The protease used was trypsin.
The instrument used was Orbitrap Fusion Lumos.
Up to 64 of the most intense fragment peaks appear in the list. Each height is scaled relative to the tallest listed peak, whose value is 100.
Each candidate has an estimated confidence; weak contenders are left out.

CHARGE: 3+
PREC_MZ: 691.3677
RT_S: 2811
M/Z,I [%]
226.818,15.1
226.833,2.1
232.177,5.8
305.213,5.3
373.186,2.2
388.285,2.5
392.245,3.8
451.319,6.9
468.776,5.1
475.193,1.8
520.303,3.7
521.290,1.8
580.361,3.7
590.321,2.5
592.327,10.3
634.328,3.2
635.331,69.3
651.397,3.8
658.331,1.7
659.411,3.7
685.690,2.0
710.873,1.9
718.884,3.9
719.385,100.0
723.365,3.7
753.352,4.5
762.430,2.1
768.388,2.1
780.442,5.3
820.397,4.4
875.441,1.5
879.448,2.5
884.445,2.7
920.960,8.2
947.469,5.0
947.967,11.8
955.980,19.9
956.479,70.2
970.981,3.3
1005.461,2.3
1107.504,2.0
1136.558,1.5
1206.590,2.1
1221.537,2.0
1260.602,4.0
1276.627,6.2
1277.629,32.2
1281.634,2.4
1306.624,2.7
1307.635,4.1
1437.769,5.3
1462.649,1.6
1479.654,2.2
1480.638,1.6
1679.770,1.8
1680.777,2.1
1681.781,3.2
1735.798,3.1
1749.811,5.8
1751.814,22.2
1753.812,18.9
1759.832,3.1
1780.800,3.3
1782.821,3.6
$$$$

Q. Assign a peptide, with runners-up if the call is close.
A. (tmtpro)-SQDPFQEREAEK(tmtpro)
How sure: firm, 99%

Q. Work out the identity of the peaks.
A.
- 305.213: tag ion
- 373.186: int(PFQ)
- 392.245: b1
- 451.319: y1
- 468.776: y5^2+
- 520.303: b2
- 580.361: y2
- 635.331: b3
- 651.397: y3
- 658.331: int(PFQER)
- 685.690: precursor-NH3^3+
- 710.873: y9-NH3^2+
- 719.385: y9^2+
- 762.430: y4-H2O
- 768.388: y10-NH3^2+
- 780.442: y4
- 879.448: b5
- 1136.558: b7
- 1437.769: y9